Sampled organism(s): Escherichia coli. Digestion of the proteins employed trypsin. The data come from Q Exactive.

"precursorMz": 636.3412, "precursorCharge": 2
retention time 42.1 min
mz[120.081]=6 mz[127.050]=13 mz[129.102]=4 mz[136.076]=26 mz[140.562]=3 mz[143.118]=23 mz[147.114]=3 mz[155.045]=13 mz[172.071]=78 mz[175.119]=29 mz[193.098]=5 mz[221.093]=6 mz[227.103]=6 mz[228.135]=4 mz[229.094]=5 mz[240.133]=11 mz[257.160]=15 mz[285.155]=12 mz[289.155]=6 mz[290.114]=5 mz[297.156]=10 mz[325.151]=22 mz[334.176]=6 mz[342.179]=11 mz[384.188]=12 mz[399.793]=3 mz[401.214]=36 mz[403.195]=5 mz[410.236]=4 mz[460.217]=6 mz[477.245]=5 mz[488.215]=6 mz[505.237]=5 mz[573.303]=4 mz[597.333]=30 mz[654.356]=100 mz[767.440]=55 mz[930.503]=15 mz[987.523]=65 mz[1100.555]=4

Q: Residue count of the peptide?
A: Its length is 12 residues.

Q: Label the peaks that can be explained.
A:
136.076,imm(Y)
155.045,b2-NH3+
172.071,b2+
175.119,y1+
193.098,internal-GY-CO
221.093,internal-GY
227.103,internal-PE
228.135,internal-NI
257.160,a3+
285.155,b3+
325.151,b4-NH3+
334.176,internal-IGY
342.179,b4+
384.188,y3-NH3+
401.214,y3+
477.245,a5+
488.215,b5-NH3+
505.237,b5+
597.333,y5+
654.356,y6+
767.440,y7+
930.503,y8+
987.523,y9+

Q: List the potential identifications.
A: GNIGYIGPVPER
Match confidence: firm, 99%

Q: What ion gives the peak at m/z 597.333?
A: It is y5+ at m/z 597.333: the last 5 residues (PVPER), charge 1+.

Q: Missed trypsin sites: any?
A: There are none.